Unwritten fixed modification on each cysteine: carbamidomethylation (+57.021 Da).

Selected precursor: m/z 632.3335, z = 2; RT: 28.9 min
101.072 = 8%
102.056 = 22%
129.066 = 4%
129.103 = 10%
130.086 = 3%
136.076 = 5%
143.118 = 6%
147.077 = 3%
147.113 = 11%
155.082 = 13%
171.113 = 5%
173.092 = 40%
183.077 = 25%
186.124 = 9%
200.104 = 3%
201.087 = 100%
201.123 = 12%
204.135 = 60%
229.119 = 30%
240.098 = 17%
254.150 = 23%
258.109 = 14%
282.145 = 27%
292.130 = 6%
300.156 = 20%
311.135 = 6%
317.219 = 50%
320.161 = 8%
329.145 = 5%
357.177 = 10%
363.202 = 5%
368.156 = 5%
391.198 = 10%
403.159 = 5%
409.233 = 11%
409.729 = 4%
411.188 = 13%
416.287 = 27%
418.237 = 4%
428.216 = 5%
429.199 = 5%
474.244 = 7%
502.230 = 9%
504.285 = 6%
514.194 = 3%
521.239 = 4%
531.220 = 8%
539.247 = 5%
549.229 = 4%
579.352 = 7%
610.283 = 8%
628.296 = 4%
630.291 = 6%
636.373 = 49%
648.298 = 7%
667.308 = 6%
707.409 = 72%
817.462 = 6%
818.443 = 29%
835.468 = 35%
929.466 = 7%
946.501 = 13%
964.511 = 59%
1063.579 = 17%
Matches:
1) EAVEQAGYVLGK [high, 99%]
Mods: none
Molecular formula: C56H90N14O19
Theoretical neutral mass: 1262.6507 Da
Error: +1.4 ppm
Intensity explained: 88%
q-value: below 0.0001
Protein: Enolase (eno, Q7N835)
Residues: 228-239
Taxon: Photorhabdus laumondii
Fragment ions: 101.072 (immonium Q) | 102.056 (a(1)) | 129.066 (AG internal) | 129.103 (y(1)-H2O) | 130.086 (y(1)-NH3) | 136.076 (immonium Y) | 143.118 (AV-CO internal) | 147.113 (y(1)) | 171.113 (AV internal) | 173.092 (a(2)) | 183.077 (b(2)-H2O) | 186.124 (y(2)-H2O) | 200.104 (QA internal) | 201.087 (b(2)) | 201.123 (VE-CO internal) | 204.135 (y(2)) | 229.119 (VE internal) | 240.098 (EQ-H2O internal) | 258.109 (EQ internal) | 282.145 (b(3)-H2O) | 292.130 (AGY internal) | 300.156 (b(3)) | 311.135 (EQA-H2O internal) | 317.219 (y(3)) | 320.161 (GYV internal) | 329.145 (EQA internal) | 357.177 (VEQ internal) | 391.198 (AGYV internal) | 409.729 (y(8)-NH3(2+)) | 411.188 (b(4)-H2O) | 416.287 (y(4)) | 418.237 (y(8)(2+)) | 428.216 (AVEQ internal) | 429.199 (b(4)) | 474.244 (y(9)-NH3(2+)) | 539.247 (b(5)-H2O) | 579.352 (y(5)) | 610.283 (b(6)-H2O) | 628.296 (b(6)) | 636.373 (y(6)) | 667.308 (b(7)-H2O) | 707.409 (y(7)) | 818.443 (y(8)-NH3) | 835.468 (y(8)) | 946.501 (y(9)-H2O) | 964.511 (y(9)) | 1063.579 (y(10))

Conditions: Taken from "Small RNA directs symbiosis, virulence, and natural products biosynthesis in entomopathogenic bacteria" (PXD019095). Sample from Photorhabdus laumondii. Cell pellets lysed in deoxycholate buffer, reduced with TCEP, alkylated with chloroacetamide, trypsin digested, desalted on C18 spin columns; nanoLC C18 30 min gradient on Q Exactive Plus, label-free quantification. The proteins underwent trypsin digestion.